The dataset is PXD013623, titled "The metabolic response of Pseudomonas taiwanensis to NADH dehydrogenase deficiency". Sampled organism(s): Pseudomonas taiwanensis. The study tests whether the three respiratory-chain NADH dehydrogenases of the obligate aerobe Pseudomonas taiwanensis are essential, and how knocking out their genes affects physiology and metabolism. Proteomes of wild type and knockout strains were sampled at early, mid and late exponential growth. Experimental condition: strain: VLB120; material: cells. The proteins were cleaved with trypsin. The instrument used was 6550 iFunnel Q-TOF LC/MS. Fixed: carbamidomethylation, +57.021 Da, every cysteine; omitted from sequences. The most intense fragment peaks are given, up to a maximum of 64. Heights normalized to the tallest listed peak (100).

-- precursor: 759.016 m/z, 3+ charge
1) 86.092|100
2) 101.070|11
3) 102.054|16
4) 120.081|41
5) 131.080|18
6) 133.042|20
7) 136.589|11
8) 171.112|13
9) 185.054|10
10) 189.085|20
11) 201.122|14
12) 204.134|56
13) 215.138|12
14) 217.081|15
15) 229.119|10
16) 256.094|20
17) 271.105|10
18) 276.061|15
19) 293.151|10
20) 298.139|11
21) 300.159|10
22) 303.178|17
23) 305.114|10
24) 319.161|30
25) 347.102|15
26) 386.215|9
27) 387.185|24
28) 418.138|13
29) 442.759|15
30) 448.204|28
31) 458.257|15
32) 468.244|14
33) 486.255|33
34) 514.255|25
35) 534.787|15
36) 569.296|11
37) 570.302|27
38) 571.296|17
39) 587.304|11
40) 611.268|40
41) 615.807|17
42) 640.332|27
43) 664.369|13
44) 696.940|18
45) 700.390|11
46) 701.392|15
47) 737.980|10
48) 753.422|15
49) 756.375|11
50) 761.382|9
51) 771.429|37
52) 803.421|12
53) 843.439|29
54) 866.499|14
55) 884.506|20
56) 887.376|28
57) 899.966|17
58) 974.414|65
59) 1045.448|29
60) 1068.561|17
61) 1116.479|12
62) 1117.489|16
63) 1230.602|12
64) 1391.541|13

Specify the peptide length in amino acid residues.
Peptide length = 21 residues.

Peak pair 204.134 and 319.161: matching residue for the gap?
The spacing of 115.027 matches aspartate (D), whose residue mass is 115.027.

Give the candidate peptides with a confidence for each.
LGTDVTLALDCAASEFYEDGK
Posterior probability: 99%

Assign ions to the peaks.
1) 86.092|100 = n/a
2) 101.070|11 = n/a
3) 102.054|16 = immonium E
4) 120.081|41 = immonium F
5) 131.080|18 = n/a
6) 133.042|20 = immonium C(cam)
7) 136.589|11 = n/a
8) 171.112|13 = b2
9) 185.054|10 = n/a
10) 189.085|20 = n/a
11) 201.122|14 = internal-VT
12) 204.134|56 = y2
13) 215.138|12 = internal-TL
14) 217.081|15 = internal-TD
15) 229.119|10 = internal-LD
16) 256.094|20 = n/a
17) 271.105|10 = n/a
18) 276.061|15 = n/a
19) 293.151|10 = n/a
20) 298.139|11 = n/a
21) 300.159|10 = n/a
22) 303.178|17 = n/a
23) 305.114|10 = n/a
24) 319.161|30 = y3
25) 347.102|15 = internal-DCA
26) 386.215|9 = n/a
27) 387.185|24 = b4
28) 418.138|13 = internal-DCAA
29) 442.759|15 = n/a
30) 448.204|28 = y4
31) 458.257|15 = a5
32) 468.244|14 = b5-18
33) 486.255|33 = b5
34) 514.255|25 = n/a
35) 534.787|15 = n/a
36) 569.296|11 = b6-18
37) 570.302|27 = n/a
38) 571.296|17 = n/a
39) 587.304|11 = b6
40) 611.268|40 = y5
41) 615.807|17 = n/a
42) 640.332|27 = n/a
43) 664.369|13 = n/a
44) 696.940|18 = n/a
45) 700.390|11 = b7
46) 701.392|15 = n/a
47) 737.980|10 = n/a
48) 753.422|15 = b8-18
49) 756.375|11 = n/a
50) 761.382|9 = n/a
51) 771.429|37 = b8
52) 803.421|12 = n/a
53) 843.439|29 = n/a
54) 866.499|14 = b9-18
55) 884.506|20 = b9
56) 887.376|28 = y7
57) 899.966|17 = n/a
58) 974.414|65 = y8
59) 1045.448|29 = y9
60) 1068.561|17 = n/a
61) 1116.479|12 = y10
62) 1117.489|16 = y10 isotope
63) 1230.602|12 = b12
64) 1391.541|13 = y12

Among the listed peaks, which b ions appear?
b2, b4, b5, b6, b7, b8, b9 and b12.